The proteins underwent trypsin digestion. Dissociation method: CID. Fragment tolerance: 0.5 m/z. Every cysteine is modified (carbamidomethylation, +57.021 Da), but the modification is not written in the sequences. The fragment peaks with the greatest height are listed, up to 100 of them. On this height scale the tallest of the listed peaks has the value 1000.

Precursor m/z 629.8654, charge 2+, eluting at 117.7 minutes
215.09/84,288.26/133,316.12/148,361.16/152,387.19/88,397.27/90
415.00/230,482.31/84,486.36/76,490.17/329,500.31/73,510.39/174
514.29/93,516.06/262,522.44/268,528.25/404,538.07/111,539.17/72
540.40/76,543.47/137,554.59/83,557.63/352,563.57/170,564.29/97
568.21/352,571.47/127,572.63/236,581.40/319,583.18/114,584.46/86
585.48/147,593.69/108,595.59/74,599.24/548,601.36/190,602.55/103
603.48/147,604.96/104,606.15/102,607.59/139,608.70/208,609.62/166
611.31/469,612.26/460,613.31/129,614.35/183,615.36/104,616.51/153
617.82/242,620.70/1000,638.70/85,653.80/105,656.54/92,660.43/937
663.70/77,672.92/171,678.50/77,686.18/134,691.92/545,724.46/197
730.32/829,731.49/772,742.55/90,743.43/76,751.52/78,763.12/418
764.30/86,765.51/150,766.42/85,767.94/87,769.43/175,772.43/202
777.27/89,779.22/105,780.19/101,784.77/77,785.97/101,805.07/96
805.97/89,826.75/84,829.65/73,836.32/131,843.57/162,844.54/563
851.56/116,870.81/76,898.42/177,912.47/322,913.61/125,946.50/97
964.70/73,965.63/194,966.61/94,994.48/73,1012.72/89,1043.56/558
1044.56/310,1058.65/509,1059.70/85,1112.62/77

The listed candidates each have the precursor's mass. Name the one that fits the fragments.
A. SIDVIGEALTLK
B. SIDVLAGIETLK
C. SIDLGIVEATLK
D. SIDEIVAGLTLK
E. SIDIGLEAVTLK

B - SIDVLAGIETLK. Matches among the b and y ions: 10 for A, 15 for B, 9 for C, 6 for D and 9 for E.

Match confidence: 99%
Fragment assignments: y(3) = 361.16, y(4) = 490.17, y(5) = 603.48, y(6) = 660.43, y(8) = 844.54, y(10) = 1058.65, b(3) = 316.12, b(5) = 528.25, b(6) = 599.24, b(7) = 656.54, b(8) = 769.43, b(9) = 898.42, b(11) = 1112.62, b(4)-18 = 397.27, b(5)-18 = 510.39, b(6)-18 = 581.40, b(8)-18 = 751.52, a(3) = 288.26, a(4) = 387.19, a(5) = 500.31, p-18(2+) = 620.70, y(10)+i = 1059.70